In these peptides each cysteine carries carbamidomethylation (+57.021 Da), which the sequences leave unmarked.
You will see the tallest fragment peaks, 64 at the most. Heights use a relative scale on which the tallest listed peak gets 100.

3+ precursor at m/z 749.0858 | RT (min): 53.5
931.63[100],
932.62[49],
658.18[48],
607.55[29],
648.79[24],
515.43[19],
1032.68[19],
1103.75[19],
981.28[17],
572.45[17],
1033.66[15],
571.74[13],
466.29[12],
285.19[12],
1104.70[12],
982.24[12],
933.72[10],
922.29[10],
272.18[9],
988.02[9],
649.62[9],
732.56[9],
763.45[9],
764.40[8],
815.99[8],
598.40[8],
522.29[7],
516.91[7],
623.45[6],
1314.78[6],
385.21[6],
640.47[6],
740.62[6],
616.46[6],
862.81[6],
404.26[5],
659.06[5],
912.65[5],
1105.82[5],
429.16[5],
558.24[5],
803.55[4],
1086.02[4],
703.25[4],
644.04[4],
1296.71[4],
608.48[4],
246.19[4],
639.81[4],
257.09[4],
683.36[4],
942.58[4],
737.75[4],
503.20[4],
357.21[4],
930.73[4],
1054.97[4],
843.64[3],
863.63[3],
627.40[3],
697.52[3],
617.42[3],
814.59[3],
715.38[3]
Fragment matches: 272.18 is b3; 385.21 is b4; 404.26 is y4; 466.29 is y9^2+; 515.43 is b10^2+; 516.91 is y10^2+; 522.29 is b5; 571.74 is b11^2+; 598.40 is b12-H2O^2+ or y6-H2O; 607.55 is b12^2+; 616.46 is y6; 623.45 is b6; 658.18 is b13^2+; 697.52 is b14-H2O^2+; 763.45 is y7 or y15^2+; 912.65 is b18-H2O^2+; 931.63 is y9; 932.62 is y9 isotope; 988.02 is y19^2+; 1032.68 is y10; 1033.66 is y10 isotope; 1103.75 is y11; 1104.70 is y11 isotope; 1296.71 is b13-H2O; 1314.78 is b13
Peptide candidates: {"TGIIHTPHGDIATPAFIVVGTK": "99%"}
PTMs: none
Theoretical neutral mass: 2244.2267 Da
Matched intensity: 63%
Backbone bonds with an ion: 10 of 21
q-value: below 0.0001
Protein: Queuine tRNA-ribosyltransferase (tgt, U1F3M0)
Protein positions: 18-39
Species: Cutibacterium granulosum
Observed mass: 2244.236 Da
Order not shown by the fragments: T1-I3, P7-D10, P14-F16, I17-V18, V19-K22

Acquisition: The analysed material came from Cutibacterium granulosum DSM 20700. Proteins were proteolysed with trypsin. MS/MS on Orbitrap Fusion Lumos, fragmentation by CID. Expect fragment mass errors of up to 0.5 m/z.